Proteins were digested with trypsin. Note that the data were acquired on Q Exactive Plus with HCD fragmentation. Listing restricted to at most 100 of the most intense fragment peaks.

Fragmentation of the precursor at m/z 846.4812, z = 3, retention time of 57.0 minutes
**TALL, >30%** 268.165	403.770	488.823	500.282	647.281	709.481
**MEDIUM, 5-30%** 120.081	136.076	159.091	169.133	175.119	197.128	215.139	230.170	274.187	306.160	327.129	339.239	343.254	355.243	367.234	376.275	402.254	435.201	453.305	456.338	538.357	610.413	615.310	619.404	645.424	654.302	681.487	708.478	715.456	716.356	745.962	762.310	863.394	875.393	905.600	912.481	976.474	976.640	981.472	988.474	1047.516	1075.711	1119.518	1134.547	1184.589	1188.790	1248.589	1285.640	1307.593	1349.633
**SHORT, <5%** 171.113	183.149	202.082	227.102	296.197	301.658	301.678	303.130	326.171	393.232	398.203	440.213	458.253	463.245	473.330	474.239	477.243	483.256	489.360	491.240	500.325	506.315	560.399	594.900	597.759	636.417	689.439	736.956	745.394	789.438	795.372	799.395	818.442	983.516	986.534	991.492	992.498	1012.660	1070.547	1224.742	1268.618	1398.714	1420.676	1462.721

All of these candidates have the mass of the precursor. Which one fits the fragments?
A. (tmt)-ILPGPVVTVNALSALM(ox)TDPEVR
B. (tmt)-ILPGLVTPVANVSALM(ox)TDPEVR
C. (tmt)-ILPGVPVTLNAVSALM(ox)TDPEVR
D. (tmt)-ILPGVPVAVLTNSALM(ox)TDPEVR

Best fit: D
Series b and y, matched ions: 13 for A, 12 for B, 14 for C and 20 for D.

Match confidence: confident
Annotation: 175.119 -> y1 | 230.170 -> cleaved tag | 268.165 -> internal LPG | 274.187 -> y2 | 296.197 -> internal VPV | 303.130 -> internal TNS | 326.171 -> internal PEV | 343.254 -> b1 | 367.234 -> internal LPGV | 456.338 -> b2 | 483.256 -> y4-NH3 | 500.282 -> y4 | 610.413 -> b4 | 615.310 -> y5 | 681.487 -> a5 | 709.481 -> b5 | 716.356 -> y6 | 799.395 -> y7-CH4SO | 863.394 -> y7 | 905.600 -> b7 | 912.481 -> y8-CH4SO | 976.474 -> y8 | 976.640 -> b8 | 983.516 -> y9-CH4SO | 1047.516 -> y9 | 1070.547 -> y10-CH4SO | 1075.711 -> b9 | 1134.547 -> y10 | 1184.589 -> y11-CH4SO | 1188.790 -> b10 | 1248.589 -> y11 | 1285.640 -> y12-CH4SO | 1349.633 -> y12 | 1398.714 -> y13-CH4SO | 1462.721 -> y13